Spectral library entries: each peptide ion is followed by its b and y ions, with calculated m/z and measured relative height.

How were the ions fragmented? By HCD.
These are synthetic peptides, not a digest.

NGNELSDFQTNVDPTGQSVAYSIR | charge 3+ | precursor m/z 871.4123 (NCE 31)
172.07; 16 [b2]
175.12; 49 [y1]
286.11; 5 [b3]
288.20; 8 [y2]
375.24; 26 [y3]
415.16; 21 [b4]
528.24; 30 [b5]
538.30; 30 [y4]
589.81; 72 [y11^2+]
609.34; 52 [y5]
615.27; 3 [b6]
647.33; 9 [y12^2+]
708.40; 27 [y6]
730.30; 15 [b7]
795.44; 67 [y7]
804.40; 3 [y15^2+]
877.37; 9 [b8]
923.49; 17 [y8]
980.52; 53 [y9]
1005.43; 16 [b9]
1081.56; 32 [y10]
1099.54; 4 [y20^2+]
1106.47; 1 [b10]
1164.06; 2 [y21^2+]
1178.62; 100 [y11]
1293.64; 24 [y12]
1392.71; 3 [y13]
1434.61; 9 [b13]
1506.75; 6 [y14]

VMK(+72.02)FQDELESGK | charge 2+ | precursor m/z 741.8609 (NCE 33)
147.11; 17 [y1]
204.13; 10 [y2]
231.12; 11 [b2]
291.17; 25 [y3]
420.21; 18 [y4]
431.23; 46 [b3]
533.29; 16 [y5]
626.81; 12 [y10^2+]
662.34; 18 [y6]
668.81; 3 [b11^2+]
692.33; 5 [y11^2+]
777.36; 34 [y7]
821.39; 2 [b6]
905.42; 38 [y8]
1052.49; 100 [y9]
1252.61; 48 [y10]
1383.65; 3 [y11]

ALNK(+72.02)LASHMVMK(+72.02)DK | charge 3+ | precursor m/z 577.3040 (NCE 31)
147.11; 70 [y1]
185.13; 82 [b2]
262.14; 39 [y2]
297.15; 12 [y4^2+]
299.17; 24 [b3]
454.25; 12 [b8^2+]
462.26; 25 [y3]
480.74; 14 [y7^2+]
499.29; 18 [b4]
524.25; 30 [y8^2+]
559.77; 56 [y9^2+]
593.30; 51 [y4]
616.31; 47 [y10^2+]
692.36; 40 [y5]
716.37; 61 [y11^2+]
734.89; 7 [b12^2+]
773.39; 100 [y12^2+]
823.41; 35 [y6]
829.93; 2 [y13^2+]
960.46; 23 [y7]
1047.50; 29 [y8]
1118.53; 47 [y9]
1231.62; 17 [y10]
1268.65; 3 [b11]

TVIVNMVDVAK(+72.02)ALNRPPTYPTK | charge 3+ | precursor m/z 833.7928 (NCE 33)
147.11; 23 [y1]
201.12; 100 [b2]
314.21; 39 [b3]
345.21; 39 [y3]
508.28; 10 [y4]
764.93; 11 [y13^2+]
803.43; 32 [y7]
814.46; 15 [y14^2+]
871.98; 20 [y15^2+]
921.51; 10 [y16^2+]
987.03; 16 [y17^2+]
1044.05; 15 [y18^2+]
1073.57; 19 [y9]
1093.59; 18 [y19^2+]
1150.13; 13 [y20^2+]
1186.66; 22 [y10]
1257.69; 28 [y11]
1457.81; 17 [y12]
1528.85; 17 [y13]
1627.92; 9 [y14]
1742.94; 8 [y15]

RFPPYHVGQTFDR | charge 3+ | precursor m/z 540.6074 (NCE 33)
175.12; 34 [y1]
201.12; 8 [b3^2+]
249.64; 4 [b4^2+]
290.15; 1 [y2]
304.18; 11 [b2]
399.71; 43 [b6^2+]
401.23; 3 [b3]
437.21; 4 [y3]
449.24; 4 [b7^2+]
477.75; 6 [b8^2+]
480.24; 13 [y8^2+]
498.28; 2 [b4]
538.26; 6 [y4]
541.78; 2 [b9^2+]
610.30; 2 [y10^2+]
658.82; 5 [y11^2+]
661.35; 100 [b5]
666.32; 7 [y5]
723.34; 87 [y6]
723.35; 87 [b12^2+]
798.40; 12 [b6]
822.41; 49 [y7]
959.47; 7 [y8]
1122.53; 3 [y9]

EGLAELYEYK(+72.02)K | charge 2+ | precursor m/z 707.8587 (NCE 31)
147.11; 93 [y1]
187.07; 100 [b2]
300.16; 64 [b3]
347.23; 68 [y2]
371.19; 8 [b4]
458.24; 6 [y6^2+]
510.29; 60 [y3]
613.32; 11 [b6]
634.81; 3 [b10^2+]
639.33; 52 [y4]
802.40; 96 [y5]
915.48; 54 [y6]
1044.52; 56 [y7]
1115.56; 64 [y8]
1228.65; 2 [y9]
1285.67; 3 [y10]

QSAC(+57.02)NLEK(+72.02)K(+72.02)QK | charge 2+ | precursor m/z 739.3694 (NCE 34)
147.11; 37 [y1]
216.10; 31 [b2]
275.17; 27 [y2]
287.14; 40 [b3]
459.27; 3 [y6^2+]
475.29; 81 [y3]
675.40; 84 [y4]
804.45; 100 [y5]
917.53; 59 [y6]
1031.57; 64 [y7]